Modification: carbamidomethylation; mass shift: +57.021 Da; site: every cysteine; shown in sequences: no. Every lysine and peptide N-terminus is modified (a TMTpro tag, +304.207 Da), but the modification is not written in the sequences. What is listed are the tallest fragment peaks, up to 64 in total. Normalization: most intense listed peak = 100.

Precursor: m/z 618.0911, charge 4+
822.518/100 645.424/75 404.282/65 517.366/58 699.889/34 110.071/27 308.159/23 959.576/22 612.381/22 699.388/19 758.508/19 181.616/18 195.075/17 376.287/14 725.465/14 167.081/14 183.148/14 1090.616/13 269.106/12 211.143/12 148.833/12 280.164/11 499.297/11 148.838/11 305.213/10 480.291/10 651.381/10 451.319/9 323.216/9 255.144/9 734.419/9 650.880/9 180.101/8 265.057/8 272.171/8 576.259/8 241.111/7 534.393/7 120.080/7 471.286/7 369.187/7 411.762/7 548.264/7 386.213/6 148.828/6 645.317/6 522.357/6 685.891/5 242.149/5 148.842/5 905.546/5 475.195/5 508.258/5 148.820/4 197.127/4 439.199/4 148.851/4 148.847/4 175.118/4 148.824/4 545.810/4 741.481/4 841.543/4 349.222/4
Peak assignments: 175.118 = y1 +R | 272.171 = y2 +P | 386.213 = y3 +N | 499.297 = y4 +L | 612.381 = y5 +I | 725.465 = y6 +L | 822.518 = y7 +P | 411.762 = y7²⁺ | 959.576 = y8 +H | 480.291 = y8²⁺ | 1090.616 = y9 +M | 545.810 = y9²⁺ | 650.880 = y11²⁺ +PI | 404.282 = b1 +V | 517.366 = b2 +I | 645.424 = b3 +Q | 758.508 = b4 +L | 905.546 = b5 +M[Oxidation] | 255.144 = y2-NH3 | 369.187 = y3-NH3 | 741.481 = b4-NH3 | 841.543 = b5-CH4SO | 376.287 = a1 | 183.148 = PI-CO internal | 211.143 = PI internal | 241.111 = MH-CO internal | 242.149 = IQ internal | 265.057 = PS[Phospho] internal | 269.106 = MH internal | 475.195 = PS[Phospho]PI internal | 110.071 = Imm-H | 305.213 = intact tag | 651.381 = y11²⁺ isotope
Proposed peptide: VIQLM[Oxidation]PS[Phospho]PIMHPLILNPR, probability 99%
PTMs: oxidation on M5 and phosphorylation on S7
Calculated mass: 2468.3373 Da
Backbone bonds with an ion: 15 of 17
Organism: Homo sapiens
Neutral mass: 2468.335 Da
Residues the ladder does not order: P6-S7, P8-I9

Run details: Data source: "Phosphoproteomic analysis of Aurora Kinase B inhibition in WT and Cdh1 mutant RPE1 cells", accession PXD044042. The sample comes from Homo sapiens. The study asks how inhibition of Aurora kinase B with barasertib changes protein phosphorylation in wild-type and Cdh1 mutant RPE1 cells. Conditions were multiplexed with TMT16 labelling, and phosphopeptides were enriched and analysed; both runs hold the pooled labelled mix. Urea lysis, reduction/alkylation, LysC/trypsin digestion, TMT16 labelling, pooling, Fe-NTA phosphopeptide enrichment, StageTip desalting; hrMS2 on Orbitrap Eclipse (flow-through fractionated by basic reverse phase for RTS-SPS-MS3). Conditions of this sample: strain: RPE1; material: cells; tmt mix: wild type and Cdh1 mutant, barasertib and untreated. Digested with trypsin. Acquisition details: instrument Orbitrap Eclipse, fragmentation HCD.